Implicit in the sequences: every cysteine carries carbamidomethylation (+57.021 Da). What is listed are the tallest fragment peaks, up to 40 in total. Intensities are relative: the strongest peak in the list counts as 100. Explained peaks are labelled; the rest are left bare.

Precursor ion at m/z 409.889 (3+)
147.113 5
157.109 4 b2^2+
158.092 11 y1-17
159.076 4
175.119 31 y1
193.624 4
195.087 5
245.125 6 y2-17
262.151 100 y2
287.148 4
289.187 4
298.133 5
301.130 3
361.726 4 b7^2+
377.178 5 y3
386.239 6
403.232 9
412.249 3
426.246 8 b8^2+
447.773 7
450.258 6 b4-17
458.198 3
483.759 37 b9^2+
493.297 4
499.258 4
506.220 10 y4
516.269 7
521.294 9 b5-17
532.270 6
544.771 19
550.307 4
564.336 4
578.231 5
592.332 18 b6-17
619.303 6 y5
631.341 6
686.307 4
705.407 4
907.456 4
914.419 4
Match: RRPGAALEDSR, probability 0.99
Modifications: none | Chemical formula: C49H86N20O17 | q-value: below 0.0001 | Source protein: Rab GTPase-binding effector protein 2 (RABEP2, Q9H5N1) | Taxon: Homo sapiens | Neutral mass: 1226.645 Da

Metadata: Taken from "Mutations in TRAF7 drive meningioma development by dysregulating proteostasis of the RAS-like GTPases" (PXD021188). Species sampled: Homo sapiens. Sample details: material: primary meningeal cells; extract: tryptic digest, total proteome. Enzyme: trypsin. Measurements were performed with Q Exactive HF as the instrument.